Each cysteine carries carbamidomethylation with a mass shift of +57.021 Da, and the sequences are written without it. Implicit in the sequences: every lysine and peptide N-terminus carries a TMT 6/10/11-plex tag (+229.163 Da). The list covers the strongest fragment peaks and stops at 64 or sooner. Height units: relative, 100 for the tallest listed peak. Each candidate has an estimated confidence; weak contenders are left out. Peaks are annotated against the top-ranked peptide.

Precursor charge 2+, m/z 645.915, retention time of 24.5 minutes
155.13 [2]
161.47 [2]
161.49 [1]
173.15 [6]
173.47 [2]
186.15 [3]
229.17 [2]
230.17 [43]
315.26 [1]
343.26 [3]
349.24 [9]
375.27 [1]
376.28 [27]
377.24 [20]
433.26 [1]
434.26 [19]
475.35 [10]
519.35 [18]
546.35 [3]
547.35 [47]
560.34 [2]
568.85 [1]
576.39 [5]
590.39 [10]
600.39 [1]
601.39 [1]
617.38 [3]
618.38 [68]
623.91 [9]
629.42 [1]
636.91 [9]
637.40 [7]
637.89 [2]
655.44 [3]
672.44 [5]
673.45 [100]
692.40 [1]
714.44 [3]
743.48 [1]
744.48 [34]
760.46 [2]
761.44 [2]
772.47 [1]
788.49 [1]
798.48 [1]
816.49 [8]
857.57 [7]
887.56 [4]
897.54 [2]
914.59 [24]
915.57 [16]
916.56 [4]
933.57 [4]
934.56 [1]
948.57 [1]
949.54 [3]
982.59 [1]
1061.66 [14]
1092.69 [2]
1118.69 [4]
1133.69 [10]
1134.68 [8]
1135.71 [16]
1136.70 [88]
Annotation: y(1) at 376.28, y(2) at 475.35, y(3) at 576.39, y(4) at 673.45, y(5) at 744.48, y(6) at 857.57, y(7) at 914.59, b(1) at 377.24, b(2) at 434.26, b(3) at 547.35, b(4) at 618.38, b(6) at 816.49, y(4)-H2O at 655.44, b(6)-H2O at 798.48, b(7)-H2O at 897.54, a(1) at 349.24, a(3) at 519.35, a(4) at 590.39, a(6) at 788.49, precursor-H2O^2 at 636.91, precursor-NH3^2 at 637.40, whole tag at 230.17
Assignment: FGLAPTVK
Confidence in the match: confident
Mods: only the fixed ones
Calculated mass: 1289.8113 Da
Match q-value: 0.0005
Protein match: Photosystem I reaction center subunit psaK, chloroplastic (PSAK, P14225)
Position in protein: 51-58
Order taken from the database: none

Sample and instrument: Source species: Chlamydomonas reinhardtii. The sample: material: extracellular vesicles from culture medium. The digest was prepared with trypsin. Note that the data were acquired on Orbitrap Fusion with HCD fragmentation.